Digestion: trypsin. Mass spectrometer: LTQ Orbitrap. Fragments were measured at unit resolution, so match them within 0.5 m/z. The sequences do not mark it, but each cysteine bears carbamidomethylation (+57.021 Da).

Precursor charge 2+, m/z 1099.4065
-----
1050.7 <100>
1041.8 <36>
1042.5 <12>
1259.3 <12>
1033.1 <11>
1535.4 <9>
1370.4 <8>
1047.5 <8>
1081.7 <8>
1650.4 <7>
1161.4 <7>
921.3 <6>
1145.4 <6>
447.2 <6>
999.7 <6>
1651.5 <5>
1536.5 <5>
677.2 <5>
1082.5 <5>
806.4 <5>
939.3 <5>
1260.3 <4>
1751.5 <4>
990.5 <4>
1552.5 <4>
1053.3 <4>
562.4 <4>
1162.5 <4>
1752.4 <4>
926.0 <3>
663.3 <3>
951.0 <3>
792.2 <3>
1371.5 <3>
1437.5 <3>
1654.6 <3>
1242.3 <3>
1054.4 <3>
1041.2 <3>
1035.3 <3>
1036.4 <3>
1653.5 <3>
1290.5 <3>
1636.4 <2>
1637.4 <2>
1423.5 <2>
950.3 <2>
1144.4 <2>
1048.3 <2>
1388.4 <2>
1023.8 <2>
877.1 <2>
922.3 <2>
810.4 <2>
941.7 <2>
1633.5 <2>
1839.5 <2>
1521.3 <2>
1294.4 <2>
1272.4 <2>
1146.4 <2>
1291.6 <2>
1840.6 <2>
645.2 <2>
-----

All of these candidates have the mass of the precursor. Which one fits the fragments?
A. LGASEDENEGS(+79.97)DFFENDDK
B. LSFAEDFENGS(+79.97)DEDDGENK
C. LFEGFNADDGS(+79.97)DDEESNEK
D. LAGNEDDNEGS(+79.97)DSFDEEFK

Choose B, LSFAEDFENGS(+79.97)DEDDGENK.

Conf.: 99%
Fragment annotation: 1050.7 prec-H3PO4++ | 1042.5 y18++ | 1259.3 y11 | 1535.4 y13 | 1370.4 y12-H2O | 1047.5 y10-H3PO4 | 1650.4 y14 | 1161.4 y11-H3PO4 | 1145.4 y10 | 447.2 y4 | 1651.5 y14 isotope | 1536.5 y13 isotope | 677.2 y6 | 806.4 y7 | 939.3 b8 | 1751.5 b15 | 1552.5 y14-H3PO4 | 1053.3 b9 | 1162.5 y11-H3PO4 isotope | 663.3 b6 | 792.2 b7-H2O | 1437.5 y13-H3PO4 | 1654.6 b15-H3PO4 isotope | 1242.3 y11-NH3 | 1054.4 b9 isotope | 1035.3 b9-H2O | 1653.5 b15-H3PO4 | 1290.5 y12-H3PO4 | 1636.4 b14 | 1637.4 b14 isotope | 1423.5 b13-H3PO4 | 950.3 y17-H3PO4++ | 1048.3 y10-H3PO4 isotope | 1388.4 y12 | 810.4 b7 | 1633.5 y14-NH3 | 1839.5 b17-H3PO4 | 1294.4 b12-H3PO4 | 1146.4 y10 isotope | 1291.6 y12-H3PO4 isotope | 1840.6 b17-H3PO4 isotope | 645.2 b6-H2O